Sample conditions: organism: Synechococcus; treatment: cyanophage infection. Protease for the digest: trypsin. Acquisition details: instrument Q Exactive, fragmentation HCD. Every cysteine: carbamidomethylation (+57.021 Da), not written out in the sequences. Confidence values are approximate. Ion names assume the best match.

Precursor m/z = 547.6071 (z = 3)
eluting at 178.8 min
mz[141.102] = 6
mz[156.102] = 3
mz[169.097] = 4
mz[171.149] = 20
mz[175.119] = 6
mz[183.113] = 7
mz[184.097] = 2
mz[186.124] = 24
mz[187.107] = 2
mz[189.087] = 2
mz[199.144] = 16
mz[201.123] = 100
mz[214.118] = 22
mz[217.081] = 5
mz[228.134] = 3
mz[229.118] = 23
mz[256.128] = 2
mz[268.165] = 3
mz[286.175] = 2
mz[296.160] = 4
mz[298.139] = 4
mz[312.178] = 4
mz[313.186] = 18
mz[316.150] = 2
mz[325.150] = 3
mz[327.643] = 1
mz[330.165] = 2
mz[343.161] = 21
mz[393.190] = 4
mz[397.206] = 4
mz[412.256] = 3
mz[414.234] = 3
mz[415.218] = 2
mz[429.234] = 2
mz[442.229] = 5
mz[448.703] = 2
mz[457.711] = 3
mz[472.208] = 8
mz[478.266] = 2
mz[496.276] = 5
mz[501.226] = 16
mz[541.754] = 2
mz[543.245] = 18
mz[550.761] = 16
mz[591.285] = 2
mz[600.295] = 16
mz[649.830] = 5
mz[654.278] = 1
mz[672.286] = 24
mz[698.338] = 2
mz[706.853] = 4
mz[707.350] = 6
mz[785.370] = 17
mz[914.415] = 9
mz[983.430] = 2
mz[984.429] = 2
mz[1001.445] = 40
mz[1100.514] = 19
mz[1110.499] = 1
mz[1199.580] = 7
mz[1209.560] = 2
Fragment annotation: 175.12 (y1) | 312.18 (y2) | 472.21 (y3) | 543.25 (y4) | 672.29 (y5) | 785.37 (y6) | 393.19 (y6++) | 914.42 (y7) | 457.71 (y7++) | 1001.45 (y8) | 501.23 (y8++) | 1100.51 (y9) | 550.76 (y9++) | 1199.58 (y10) | 600.30 (y10++) | 649.83 (y11++) | 706.85 (y12++) | 229.12 (b2) | 343.16 (b3) | 442.23 (b4) | 654.28 (y5-H2O) | 327.64 (y5-H2O++) | 448.70 (y7-H2O++) | 983.43 (y8-H2O) | 541.75 (y9-H2O++) | 591.29 (y10-H2O++) | 698.34 (y12-NH3++) | 325.15 (b3-H2O) | 201.12 (a2) | 414.23 (a4) | 169.10 (VS-H2O internal) | 171.15 (VV-CO internal) | 186.12 (NV-CO internal) | 187.11 (VS internal) | 189.09 (SE-CO internal) | 199.14 (VV internal) | 214.12 (NV internal) | 217.08 (SE internal) | 228.13 (LN internal) | 268.17 (VVS-H2O internal) | 286.18 (VVS internal) | 298.14 (VSE-H2O internal) | 313.19 (NVV internal) | 316.15 (VSE internal) | 330.17 (SEL internal) | 412.26 (NVVV internal) | 415.22 (VVSE internal) | 429.23 (VSEL internal) | 707.35 (y12++ 13C)
Best candidate: DLNVVVSELEACHR
Confidence in the match: high
Alternative assignments: nothing close
Modified residues: only the fixed ones
Chemical formula: C68H113N21O24S
Precursor error: +0.4 ppm
Share of listed intensity explained: 93%
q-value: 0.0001
Observed mass: 1639.799 Da
Order taken from the database: D1-L2